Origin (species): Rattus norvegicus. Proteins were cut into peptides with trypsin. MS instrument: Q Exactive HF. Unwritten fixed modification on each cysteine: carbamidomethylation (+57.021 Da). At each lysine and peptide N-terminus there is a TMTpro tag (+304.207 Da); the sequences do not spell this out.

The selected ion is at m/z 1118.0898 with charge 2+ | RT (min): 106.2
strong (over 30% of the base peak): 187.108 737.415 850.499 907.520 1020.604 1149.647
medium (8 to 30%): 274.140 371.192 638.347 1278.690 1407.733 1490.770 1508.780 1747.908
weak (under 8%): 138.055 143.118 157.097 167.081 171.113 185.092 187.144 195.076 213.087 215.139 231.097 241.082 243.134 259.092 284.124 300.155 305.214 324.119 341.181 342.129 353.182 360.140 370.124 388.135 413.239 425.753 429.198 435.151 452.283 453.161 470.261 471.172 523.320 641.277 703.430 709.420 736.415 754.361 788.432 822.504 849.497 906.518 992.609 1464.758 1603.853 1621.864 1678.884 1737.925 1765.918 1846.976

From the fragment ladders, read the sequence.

The precursor appears at m/z 1118.0898 with charge 2+; its neutral mass is 2234.165 Da.

For the y series, read from the C-terminus and start from water plus a proton (19.018):
y2 187.108: +168.090 = tentatively A + P, order unknown
y3 274.140: +87.032 = S
y4 371.192: +97.052 = P
y5 470.261: +99.069 = V
Gap between the last y ion and the whole peptide (MH+): 1764.91 = a stretch of undetermined residues

The b ions, taken from the N-terminus, build up from a proton (1.007):
b1 452.283: +451.276 = F with the terminal +304.21
b2 523.320: +71.037 = A
b3 638.347: +115.027 = D
b4 737.415: +99.068 = V
b5 850.499: +113.084 = L/I
b6 907.520: +57.021 = G
b7 1020.604: +113.084 = L/I
b8 1149.647: +129.043 = E
b9 1278.690: +129.043 = E
b10 1407.733: +129.043 = E
b11 1508.780: +101.047 = T
b12 1621.864: +113.084 = L/I
b13 1678.884: +57.020 = G
b14 1765.918: +87.034 = S

Combined: FADVLGLEEETLGSVPS<gap 168.090>. These steps give only the mass of each gap. I and L are not distinguished.

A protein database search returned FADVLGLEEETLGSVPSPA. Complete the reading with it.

168.090 = PA (calculated 168.090)
Its calculated mass is 2234.164 Da, and the precursor gives 2234.165.

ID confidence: 99%
Annotation: 187.108 y2, 907.520 b6, 1020.604 b7, 850.499 b5, 1149.647 b8, 737.415 b4, 371.192 y4, 638.347 b3, 1278.690 b9, 1407.733 b10, 1508.780 b11, 1490.770 b11-H2O, 274.140 y3, 1747.908 b14-H2O, 259.092 int(EE), 185.092 int(PS), 452.283 b1, 992.609 a7, 1678.884 b13, 342.129 int(EET-H2O), 157.097 int(PS-CO), 1603.853 b12-H2O, 1621.864 b12, 1765.918 b14, 523.320 b2, 470.261 y5, 241.082 int(EE-H2O), 300.155 int(GLE), 213.087 int(ET-H2O), 1846.976 b15-H2O, 167.081 int(PS-H2O), 353.182 y4-H2O, 215.139 int(TL), 171.113 int(LG), 388.135 int(EEE), 243.134 int(LE), 429.198 int(GLEE), 187.144 int(TL-CO), 143.118 int(LG-CO), 370.124 int(EEE-H2O), 822.504 a5, 709.420 a4, 360.140 int(EET), 231.097 int(ET), 1737.925 a14, 305.214 intact tag, 341.181 int(GSVP), 413.239 int(LGLE)